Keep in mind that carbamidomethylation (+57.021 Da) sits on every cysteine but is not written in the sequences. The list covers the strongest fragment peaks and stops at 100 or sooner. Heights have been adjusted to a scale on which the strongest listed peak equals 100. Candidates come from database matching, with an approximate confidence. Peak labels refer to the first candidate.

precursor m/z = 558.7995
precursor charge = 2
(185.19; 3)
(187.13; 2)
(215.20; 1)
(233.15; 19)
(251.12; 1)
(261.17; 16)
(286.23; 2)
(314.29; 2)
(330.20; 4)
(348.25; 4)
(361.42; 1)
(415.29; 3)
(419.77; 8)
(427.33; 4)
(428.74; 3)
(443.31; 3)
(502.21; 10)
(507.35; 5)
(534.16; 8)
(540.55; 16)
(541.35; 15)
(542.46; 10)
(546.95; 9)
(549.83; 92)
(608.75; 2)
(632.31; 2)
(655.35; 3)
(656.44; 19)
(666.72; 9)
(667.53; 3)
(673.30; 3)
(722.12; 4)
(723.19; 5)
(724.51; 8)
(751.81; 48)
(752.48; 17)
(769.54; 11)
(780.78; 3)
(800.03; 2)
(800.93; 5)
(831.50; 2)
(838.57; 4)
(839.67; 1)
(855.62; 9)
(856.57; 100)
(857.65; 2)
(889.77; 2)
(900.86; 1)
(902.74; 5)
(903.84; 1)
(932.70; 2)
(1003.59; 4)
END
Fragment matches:
185.19: y1 +R[Label:13C(6)15N(4)]
314.29: y2 +E
427.33: y3 +L
656.44: y5 +ND
769.54: y6 +L
856.57: y7 +S
428.74: y7 2+
1003.59: y8 +F
502.21: y8 2+
261.17: b2 +LF
348.25: b3 +S
752.48: y6-NH3
838.57: y7-H2O
330.20: b3-H2O
443.31: b4-H2O
233.15: a2
549.83: p-H2O 2+
839.67: y7-H2O iso1
857.65: y7 iso1
Suggested sequence: LFSLNDLER[Label:13C(6)15N(4)] (99%)
Modifications: a heavy SILAC label on R9
Formula: C43[13C]6H79N9[15N]4O16
Calculated mass: 1115.5850 Da
Precursor mass error: -0.5 ppm
Share of listed intensity explained: 62%
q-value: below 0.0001
Protein: Glutamine synthetase repressor (glnR, A0A0H3KG70)
Position in protein: 50-58
Taxon: Staphylococcus aureus
Observed mass: 1115.584 Da
Order not fixed by the main ion series: N5-D6

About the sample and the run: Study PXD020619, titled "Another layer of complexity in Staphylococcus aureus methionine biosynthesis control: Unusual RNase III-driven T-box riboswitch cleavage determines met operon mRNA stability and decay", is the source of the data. Sample origin: Staphylococcus aureus subsp. aureus str. Newman. Conditions of this sample: strain: Newman; material: cells; medium: chemically defined medium without methionine; treatment: methionine addition after methionine deprivation; dose: 10 mM methionine. Proteins were proteolysed with trypsin. Fragment tolerance: 0.5 m/z.